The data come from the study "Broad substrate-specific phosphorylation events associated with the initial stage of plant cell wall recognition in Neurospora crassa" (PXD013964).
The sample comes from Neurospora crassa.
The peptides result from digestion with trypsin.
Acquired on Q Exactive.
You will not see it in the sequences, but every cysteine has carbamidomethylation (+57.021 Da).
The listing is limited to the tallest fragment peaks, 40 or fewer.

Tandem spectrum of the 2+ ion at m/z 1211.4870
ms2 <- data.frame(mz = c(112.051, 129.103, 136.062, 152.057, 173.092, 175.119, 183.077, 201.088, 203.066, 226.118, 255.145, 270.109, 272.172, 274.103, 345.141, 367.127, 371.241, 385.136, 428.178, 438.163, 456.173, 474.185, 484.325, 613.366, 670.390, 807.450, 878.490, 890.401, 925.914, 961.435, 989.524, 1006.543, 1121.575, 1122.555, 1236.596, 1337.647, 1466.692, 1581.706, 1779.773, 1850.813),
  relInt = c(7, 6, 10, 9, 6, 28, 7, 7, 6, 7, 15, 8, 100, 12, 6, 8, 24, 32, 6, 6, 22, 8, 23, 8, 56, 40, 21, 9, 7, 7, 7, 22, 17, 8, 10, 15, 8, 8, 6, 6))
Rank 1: EASDAAT(ph)DDETDDQAHGELVPR 0.99
PTMs: phosphorylation on T7
Calculated monoisotopic mass: 2420.9605 Da
Matched intensity: 89%
Bonds covered: 16 of 21
Source protein: Sorting nexin-41 (vsp-6, Q7SB54)
Position in protein: 69-90
Species: Neurospora crassa
What each peak is: 173.092 a2, 175.119 y1, 183.077 b2-H2O, 201.088 b2, 203.066 int SD, 255.145 y2-NH3, 270.109 b3-H2O, 272.172 y2, 274.103 int ASD, 345.141 int ASDA, 371.241 y3, 385.136 b4-H2O, 456.173 b5-H2O, 474.185 b5, 484.325 y4, 613.366 y5, 670.390 y6, 807.450 y7, 878.490 y8, 890.401 y16-H3PO4 2+, 925.914 y17-H3PO4 2+, 961.435 y18-H3PO4 2+, 989.524 y9-NH3, 1006.543 y9, 1121.575 y10, 1236.596 y11, 1337.647 y12, 1466.692 y13, 1581.706 y14, 1779.773 y16-H3PO4, 1850.813 y17-H3PO4